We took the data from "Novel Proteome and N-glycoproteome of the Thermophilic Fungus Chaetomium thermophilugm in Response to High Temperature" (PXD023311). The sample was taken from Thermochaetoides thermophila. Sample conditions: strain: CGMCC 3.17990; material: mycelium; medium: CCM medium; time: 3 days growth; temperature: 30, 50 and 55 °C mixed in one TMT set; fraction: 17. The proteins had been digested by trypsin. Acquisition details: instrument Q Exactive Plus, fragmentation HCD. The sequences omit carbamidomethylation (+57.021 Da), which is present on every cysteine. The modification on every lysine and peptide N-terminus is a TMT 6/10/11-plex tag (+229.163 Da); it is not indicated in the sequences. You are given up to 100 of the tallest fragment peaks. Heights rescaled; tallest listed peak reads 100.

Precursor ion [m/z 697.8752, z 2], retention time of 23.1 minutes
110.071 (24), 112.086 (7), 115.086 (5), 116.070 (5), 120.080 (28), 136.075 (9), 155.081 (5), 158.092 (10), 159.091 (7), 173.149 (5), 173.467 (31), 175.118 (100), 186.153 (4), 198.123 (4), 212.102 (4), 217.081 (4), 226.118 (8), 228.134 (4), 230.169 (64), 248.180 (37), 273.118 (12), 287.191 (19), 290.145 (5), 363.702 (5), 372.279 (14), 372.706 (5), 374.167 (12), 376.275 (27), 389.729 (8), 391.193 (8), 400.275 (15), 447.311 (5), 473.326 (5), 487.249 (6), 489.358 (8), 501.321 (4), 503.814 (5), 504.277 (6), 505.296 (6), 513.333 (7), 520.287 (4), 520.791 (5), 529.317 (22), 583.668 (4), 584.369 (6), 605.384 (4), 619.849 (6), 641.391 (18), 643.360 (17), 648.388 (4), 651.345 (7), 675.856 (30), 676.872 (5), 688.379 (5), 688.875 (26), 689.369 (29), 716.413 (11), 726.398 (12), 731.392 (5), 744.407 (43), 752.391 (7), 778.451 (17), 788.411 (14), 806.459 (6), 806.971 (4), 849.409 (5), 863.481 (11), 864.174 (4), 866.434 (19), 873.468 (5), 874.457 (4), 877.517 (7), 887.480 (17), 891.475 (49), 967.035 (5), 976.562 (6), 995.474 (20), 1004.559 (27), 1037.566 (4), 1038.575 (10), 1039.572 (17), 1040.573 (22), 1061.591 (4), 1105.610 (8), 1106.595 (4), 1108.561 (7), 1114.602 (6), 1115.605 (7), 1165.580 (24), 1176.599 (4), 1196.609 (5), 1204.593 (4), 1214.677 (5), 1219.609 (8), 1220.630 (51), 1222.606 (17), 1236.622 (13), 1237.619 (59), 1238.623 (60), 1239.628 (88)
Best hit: GIENTFLTDR
How sure: very strong, 99%
Other possibilities: none close
PTMs: only the fixed ones
Precursor error: -3.3 ppm
Explained intensity: 48%
Backbone bonds with an ion: 9 of 9
Observed mass: 1393.736 Da
Residues whose order the peaks leave open: none
Annotated peaks:
m/z 175.12: y1
m/z 290.15: y2
m/z 391.19: y3
m/z 504.28: y4
m/z 651.35: y5
m/z 752.39: y6
m/z 866.43: y7
m/z 995.47: y8
m/z 1108.56: y9
m/z 287.19: b1
m/z 400.28: b2
m/z 529.32: b3
m/z 643.36: b4
m/z 744.41: b5
m/z 891.48: b6
m/z 1004.56: b7
m/z 1105.61: b8
m/z 1220.63: b9
m/z 158.09: y1-NH3
m/z 273.12: y2-NH3
m/z 374.17: y3-NH3
m/z 487.25: y4-NH3
m/z 849.41: y7-NH3
m/z 726.40: b5-H2O
m/z 873.47: b6-H2O
m/z 372.28: a2
m/z 501.32: a3
m/z 716.41: a5
m/z 863.48: a6
m/z 976.56: a7
m/z 688.88: precursor-H2O^2
m/z 689.37: precursor-NH3^2
m/z 217.08: TD internal
m/z 112.09: imm(R-NH3)
m/z 120.08: imm(F)
m/z 230.17: whole tag